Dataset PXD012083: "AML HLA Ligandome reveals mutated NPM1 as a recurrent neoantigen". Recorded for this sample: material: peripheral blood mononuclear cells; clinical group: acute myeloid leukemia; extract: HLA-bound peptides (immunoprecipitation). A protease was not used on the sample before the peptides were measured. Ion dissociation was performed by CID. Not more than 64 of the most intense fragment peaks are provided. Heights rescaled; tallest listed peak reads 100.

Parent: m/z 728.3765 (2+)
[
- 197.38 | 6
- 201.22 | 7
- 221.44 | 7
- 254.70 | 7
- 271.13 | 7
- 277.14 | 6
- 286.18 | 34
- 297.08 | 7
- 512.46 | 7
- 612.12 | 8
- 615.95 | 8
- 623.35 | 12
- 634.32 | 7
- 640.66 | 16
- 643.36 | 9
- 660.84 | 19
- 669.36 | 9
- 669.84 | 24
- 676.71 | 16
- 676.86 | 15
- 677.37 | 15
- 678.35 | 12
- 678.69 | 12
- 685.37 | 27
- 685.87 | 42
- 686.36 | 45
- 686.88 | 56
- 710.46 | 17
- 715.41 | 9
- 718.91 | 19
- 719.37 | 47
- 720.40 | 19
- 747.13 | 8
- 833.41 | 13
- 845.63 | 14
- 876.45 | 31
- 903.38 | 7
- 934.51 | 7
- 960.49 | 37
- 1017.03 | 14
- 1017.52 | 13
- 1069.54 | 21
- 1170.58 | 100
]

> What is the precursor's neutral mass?
It is 1454.738 Da, since (m/z − 1.00728) × 2 gives that value.

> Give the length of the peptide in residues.
It contains 14 residues.

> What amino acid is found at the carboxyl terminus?
Valine, V.

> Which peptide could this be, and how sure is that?
TLASHLPSDFTPAV
ID confidence: 99%
Also possible: none

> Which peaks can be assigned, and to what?
ion	m/z
b3	286.18
b6	623.35
b12²⁺	634.32
b13-H2O²⁺	660.84
b13²⁺	669.84
p-H2O²⁺	719.37
b7	720.40
y8	833.41
b10	1069.54
b11	1170.58

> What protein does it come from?
Hemoglobin subunit alpha (HBA, P01966, Bos taurus), residues 109 to 122.

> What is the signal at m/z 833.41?
The peak at m/z 833.41 is the ion y8, which here means the last 8 residues (PSDFTPAV), charge 1+.